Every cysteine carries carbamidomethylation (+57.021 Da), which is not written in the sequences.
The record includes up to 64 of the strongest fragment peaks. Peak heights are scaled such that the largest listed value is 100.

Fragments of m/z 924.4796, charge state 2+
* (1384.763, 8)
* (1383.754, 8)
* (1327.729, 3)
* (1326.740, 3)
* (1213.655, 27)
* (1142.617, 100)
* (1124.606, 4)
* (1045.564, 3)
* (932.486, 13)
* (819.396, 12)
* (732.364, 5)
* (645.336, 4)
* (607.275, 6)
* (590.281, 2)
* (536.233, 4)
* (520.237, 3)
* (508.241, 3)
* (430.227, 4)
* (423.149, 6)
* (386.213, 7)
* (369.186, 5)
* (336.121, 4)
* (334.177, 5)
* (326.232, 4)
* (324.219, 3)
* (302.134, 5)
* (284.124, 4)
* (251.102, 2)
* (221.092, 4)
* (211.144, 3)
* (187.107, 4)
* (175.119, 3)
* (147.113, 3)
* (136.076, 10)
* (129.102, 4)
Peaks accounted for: y1 175.119, y3 386.213, y6 645.336, y7 732.364, y8 819.396, y9 932.486, y10 1045.564, y11 1142.617, y12 1213.655, y13 1326.740, y14 1383.754, b2 187.107, b3 302.134, y3-NH3 369.186, y11-H2O 1124.606, b3-H2O 284.124, int PI 211.144, int YG 221.092, int YGL 334.177, int DYG 336.121, int SDYG 423.149, Imm-Y 136.076, y14 isotope 1384.763
Peptide matches: {"VSDYGLAPIISSTSAPNR": "confident"}
Precursor error: +1.2 ppm | Explained intensity: 86% | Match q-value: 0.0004 | Protein: Probable inactive receptor kinase At3g02880 (At3g02880, Q9M8T0) | Precursor neutral mass: 1846.945 Da | Residues whose order the peaks leave open: V1-S2, T13-A15, P16-N17

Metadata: The sample is from Arabidopsis thaliana. The protease used was trypsin. Acquisition instrument: Q Exactive.